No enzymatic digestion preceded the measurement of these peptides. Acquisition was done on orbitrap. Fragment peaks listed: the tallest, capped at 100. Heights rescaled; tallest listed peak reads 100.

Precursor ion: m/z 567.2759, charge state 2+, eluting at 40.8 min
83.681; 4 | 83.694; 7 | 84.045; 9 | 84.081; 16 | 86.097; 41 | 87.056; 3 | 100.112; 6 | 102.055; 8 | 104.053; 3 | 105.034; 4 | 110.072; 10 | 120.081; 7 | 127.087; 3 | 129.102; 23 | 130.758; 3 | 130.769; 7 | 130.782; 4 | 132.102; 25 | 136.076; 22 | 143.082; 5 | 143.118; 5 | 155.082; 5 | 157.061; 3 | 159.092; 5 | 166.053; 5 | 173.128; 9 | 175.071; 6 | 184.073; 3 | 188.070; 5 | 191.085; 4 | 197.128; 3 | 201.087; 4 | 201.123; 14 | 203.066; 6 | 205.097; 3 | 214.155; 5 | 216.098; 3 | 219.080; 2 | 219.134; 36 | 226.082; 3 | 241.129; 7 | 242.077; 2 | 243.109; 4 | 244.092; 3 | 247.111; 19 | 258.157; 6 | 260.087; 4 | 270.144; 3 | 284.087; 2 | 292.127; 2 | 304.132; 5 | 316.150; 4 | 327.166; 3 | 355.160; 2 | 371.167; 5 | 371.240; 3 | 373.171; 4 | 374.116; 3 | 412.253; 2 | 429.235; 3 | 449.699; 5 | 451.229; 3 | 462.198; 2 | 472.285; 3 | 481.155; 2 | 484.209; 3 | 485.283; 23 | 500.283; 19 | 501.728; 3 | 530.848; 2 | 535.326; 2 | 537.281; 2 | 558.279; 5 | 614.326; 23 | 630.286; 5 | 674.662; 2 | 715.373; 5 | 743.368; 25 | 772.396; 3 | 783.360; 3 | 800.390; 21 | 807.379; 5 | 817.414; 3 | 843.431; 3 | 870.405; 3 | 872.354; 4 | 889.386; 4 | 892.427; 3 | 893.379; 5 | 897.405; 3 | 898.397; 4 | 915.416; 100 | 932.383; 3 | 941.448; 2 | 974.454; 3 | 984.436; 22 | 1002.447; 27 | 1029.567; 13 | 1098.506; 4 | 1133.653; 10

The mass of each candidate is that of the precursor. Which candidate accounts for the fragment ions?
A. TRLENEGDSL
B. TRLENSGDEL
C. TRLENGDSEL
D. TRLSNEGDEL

The answer is A, TRLENEGDSL. Matched b and y ions per candidate: 11 for A, 7 for B, 7 for C and 5 for D.

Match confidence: 99%
Peak assignments:
- 84.045: immonium E-H2O
- 86.097: immonium L/I
- 87.056: immonium N
- 102.055: immonium E
- 132.102: y1
- 175.071: internal DS-CO
- 201.123: y2-H2O
- 203.066: internal DS
- 216.098: internal EN-CO
- 219.134: y2
- 226.082: internal EN-H2O
- 241.129: b2-NH3
- 242.077: internal GDS-H2O
- 244.092: internal EN
- 258.157: b2
- 260.087: internal GDS
- 316.150: y3-H2O
- 371.240: b3
- 373.171: y4-H2O
- 449.699: b8-NH3++
- 472.285: a4
- 500.283: b4
- 501.728: b9++
- 614.326: b5
- 715.373: a6
- 743.368: b6
- 772.396: a7
- 783.360: b7-NH3
- 800.390: b7
- 897.405: b8-H2O
- 898.397: b8-NH3
- 915.416: b8
- 974.454: a9
- 984.436: b9-H2O
- 1002.447: b9